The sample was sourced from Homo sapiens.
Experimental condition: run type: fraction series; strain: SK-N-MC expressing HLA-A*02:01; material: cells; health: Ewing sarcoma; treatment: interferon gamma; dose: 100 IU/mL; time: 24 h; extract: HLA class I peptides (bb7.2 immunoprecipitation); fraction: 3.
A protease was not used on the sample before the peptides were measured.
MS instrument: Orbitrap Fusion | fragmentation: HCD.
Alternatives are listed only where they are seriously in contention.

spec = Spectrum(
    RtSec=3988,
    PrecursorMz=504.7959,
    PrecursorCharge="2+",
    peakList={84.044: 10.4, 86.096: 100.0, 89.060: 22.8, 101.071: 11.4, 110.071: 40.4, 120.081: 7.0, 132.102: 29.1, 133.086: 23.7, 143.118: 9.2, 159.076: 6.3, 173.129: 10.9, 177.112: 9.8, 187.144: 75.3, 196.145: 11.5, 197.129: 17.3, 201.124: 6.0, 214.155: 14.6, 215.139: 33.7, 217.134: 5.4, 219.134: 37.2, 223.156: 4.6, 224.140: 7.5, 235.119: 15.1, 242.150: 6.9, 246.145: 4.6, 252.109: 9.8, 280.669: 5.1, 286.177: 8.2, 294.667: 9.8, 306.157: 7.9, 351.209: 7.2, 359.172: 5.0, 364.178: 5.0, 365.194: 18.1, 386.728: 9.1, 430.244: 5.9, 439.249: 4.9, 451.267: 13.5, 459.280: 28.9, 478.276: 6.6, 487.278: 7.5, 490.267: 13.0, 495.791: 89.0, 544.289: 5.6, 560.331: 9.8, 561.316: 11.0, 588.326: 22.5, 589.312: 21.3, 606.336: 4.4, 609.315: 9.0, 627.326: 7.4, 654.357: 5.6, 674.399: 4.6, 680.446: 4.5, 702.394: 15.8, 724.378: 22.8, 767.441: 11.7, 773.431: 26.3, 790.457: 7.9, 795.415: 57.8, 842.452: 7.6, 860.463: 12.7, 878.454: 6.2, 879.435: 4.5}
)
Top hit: QLLNHIASL
Chance of being right: 0.99
Mods: none; Monoisotopic mass: 1007.5764 Da; Mass error: +0.9 ppm; Bond coverage: 5 of 8; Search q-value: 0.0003; Species: Homo sapiens; Order not shown by the fragments: Q1-L2, N4-H5, I6-A7
Assigned peaks: 84.044 immonium Q-NH3; 86.096 immonium L/I; 101.071 a1; 110.071 immonium H; 132.102 y1; 159.076 int. AS; 201.124 y2-H2O; 214.155 a2; 219.134 y2; 224.140 b2-H2O; 242.150 b2; 252.109 int. NH; 294.667 b5-H2O++; 351.209 b6-H2O++; 365.194 int. LNH; 386.728 b7-H2O++; 430.244 b8-H2O++; 439.249 b8++; 451.267 b4-H2O; 478.276 int. LLNH; 495.791 prec-H2O++; 588.326 b5-H2O; 589.312 b5-NH3; 606.336 b5; 654.357 y6; 702.394 b6-NH3; 767.441 y7; 773.431 b7-NH3; 790.457 b7; 860.463 b8-NH3
Probably co-isolated: TLAPHPFNI, 2+, precursor 505.28. Ions: 215.139 b2; 246.145 y2; 286.177 b3; 490.267 y4; 627.326 y5; 724.378 y6; 795.415 y7; 878.454 b8